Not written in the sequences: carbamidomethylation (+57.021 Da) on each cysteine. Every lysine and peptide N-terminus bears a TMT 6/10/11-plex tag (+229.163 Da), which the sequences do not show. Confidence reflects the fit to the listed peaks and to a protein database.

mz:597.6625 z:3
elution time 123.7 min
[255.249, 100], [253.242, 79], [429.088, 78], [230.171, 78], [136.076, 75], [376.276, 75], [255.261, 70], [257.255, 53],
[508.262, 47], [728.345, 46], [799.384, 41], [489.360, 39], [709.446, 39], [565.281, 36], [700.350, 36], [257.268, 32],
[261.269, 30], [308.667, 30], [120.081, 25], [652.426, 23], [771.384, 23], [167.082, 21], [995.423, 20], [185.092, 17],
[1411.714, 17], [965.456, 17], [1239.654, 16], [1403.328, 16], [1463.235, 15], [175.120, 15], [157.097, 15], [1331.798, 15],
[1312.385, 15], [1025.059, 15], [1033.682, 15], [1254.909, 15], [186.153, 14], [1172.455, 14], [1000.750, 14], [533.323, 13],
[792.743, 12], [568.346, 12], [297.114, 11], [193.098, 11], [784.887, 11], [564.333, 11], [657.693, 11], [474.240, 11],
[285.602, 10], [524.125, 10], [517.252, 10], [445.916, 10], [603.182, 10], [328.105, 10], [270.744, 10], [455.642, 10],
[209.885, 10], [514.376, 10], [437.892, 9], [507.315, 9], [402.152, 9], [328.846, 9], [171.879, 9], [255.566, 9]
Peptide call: YN[+0.9840]GYAPSVGYLK
Posterior probability: 0.98
PTMs: deamidation on N2 | Elemental formula: C79[13C]8H129N15[15N]2O23 | Error: +0.0 ppm | Share of listed intensity explained: 36% | Cleavages seen: 8 of 11 | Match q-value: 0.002 | From protein: Tyrosine aminotransferase (A0A3Q2DFZ2) | Position in protein: 120-131 | Taxon: Cyprinodon variegatus | Measured neutral mass: 1789.966 Da | Order taken from the database: Y1-N2, P6-V8
Peak annotations: 376.276 y1, 489.360 y2, 652.426 y3, 709.446 y4, 508.262 b2, 565.281 b3, 728.345 b4, 799.384 b5, 965.456 b7-H2O, 700.350 a4, 771.384 a5, 136.076 Imm-Y, 230.171 intact tag

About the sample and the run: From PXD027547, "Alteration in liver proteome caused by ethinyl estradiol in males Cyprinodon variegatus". The specimen is from Cyprinodon variegatus. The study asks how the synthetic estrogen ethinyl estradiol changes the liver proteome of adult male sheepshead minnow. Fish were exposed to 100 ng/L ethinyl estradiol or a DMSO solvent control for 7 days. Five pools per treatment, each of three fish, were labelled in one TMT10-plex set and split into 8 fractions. Recorded for this sample: run type: fraction series; material: liver; sex: male; TMT mix: 5 ethinyl estradiol 100 ng/L pools and 5 solvent control (DMSO) pools; time: 7 days exposure. Protein cleavage by trypsin. Tandem mass spectra were obtained on LTQ Orbitrap Elite.